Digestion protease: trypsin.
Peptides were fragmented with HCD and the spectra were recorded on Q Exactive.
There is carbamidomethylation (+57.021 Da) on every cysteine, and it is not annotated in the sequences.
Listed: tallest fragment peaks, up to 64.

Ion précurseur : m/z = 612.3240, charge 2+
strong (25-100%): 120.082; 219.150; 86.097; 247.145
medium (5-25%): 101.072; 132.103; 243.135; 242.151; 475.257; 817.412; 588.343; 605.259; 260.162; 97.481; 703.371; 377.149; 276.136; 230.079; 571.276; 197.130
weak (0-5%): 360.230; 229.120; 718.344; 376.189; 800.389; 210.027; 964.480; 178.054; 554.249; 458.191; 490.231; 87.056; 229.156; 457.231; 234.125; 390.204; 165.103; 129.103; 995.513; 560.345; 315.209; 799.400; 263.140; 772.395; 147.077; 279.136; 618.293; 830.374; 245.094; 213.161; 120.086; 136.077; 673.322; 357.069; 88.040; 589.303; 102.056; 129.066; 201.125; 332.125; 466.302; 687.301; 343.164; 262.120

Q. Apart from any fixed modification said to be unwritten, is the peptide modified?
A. None.

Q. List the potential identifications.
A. FVIDLDNFQI (confident)

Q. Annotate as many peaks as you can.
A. 86.097 [Imm-L/I] | 87.056 [Imm-N] | 88.040 [Imm-D] | 101.072 [Imm-Q] | 120.082 [Imm-F] | 132.103 [y1] | 201.125 [int ID-CO] | 213.161 [int VI] | 219.150 [a2] | 229.120 [int ID] | 230.079 [int DN] | 234.125 [int NF-CO] | 242.151 [y2-H2O] | 243.135 [y2-NH3] | 247.145 [b2] | 260.162 [y2] | 262.120 [int NF] | 276.136 [int FQ] | 343.164 [int LDN] | 360.230 [b3] | 377.149 [int DNF] | 390.204 [y3-NH3] | 457.231 [int IDLD] | 458.191 [int DLDN] | 475.257 [b4] | 490.231 [int LDNF] | 560.345 [a5] | 588.343 [b5] | 618.293 [y5-H2O] | 703.371 [b6] | 799.400 [b7-H2O] | 800.389 [b7-NH3] | 817.412 [b7] | 964.480 [b8]

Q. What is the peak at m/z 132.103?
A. At m/z 132.103: y1, corresponding to the last residue (I), charge 1+.

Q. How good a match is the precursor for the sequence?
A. Error in ppm: +8.2 (calculated m/z 612.3190).

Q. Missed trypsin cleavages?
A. None were missed.

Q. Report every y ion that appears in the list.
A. y1 and y2.